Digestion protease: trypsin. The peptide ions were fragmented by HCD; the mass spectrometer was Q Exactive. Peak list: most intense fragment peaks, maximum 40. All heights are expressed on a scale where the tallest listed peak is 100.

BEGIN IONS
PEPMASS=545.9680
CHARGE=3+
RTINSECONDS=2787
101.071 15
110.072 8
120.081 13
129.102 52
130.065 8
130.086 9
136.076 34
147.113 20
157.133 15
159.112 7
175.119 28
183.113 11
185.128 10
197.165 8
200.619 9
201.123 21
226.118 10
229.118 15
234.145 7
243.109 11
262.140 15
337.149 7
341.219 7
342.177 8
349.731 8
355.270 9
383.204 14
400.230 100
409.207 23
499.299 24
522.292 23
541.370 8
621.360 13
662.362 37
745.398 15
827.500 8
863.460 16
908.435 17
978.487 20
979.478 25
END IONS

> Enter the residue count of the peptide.
14 residues long.

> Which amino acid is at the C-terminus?
The residue is arginine (R).

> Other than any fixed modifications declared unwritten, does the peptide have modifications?
Yep: oxidation on M9.

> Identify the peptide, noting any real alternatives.
1) KLISVGTQM[+15.9949]YVPQR, 99%

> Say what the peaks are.
y1 at 175.119 | y3 at 400.230 | y3²⁺ at 200.619 | y4 at 499.299 | y5 at 662.362 | b3 at 355.270 | b5 at 541.370 | b8 at 827.500 | y3-NH3 at 383.204 | y13-H2O²⁺ at 745.398 | b7-H2O²⁺ at 341.219 | internal IS-H2O at 183.113 | internal IS at 201.123 | internal PQ at 226.118 | imm. Q at 101.071 | imm. Y at 136.076

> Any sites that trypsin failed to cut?
Yes, 1; the enzyme did not cut after K1.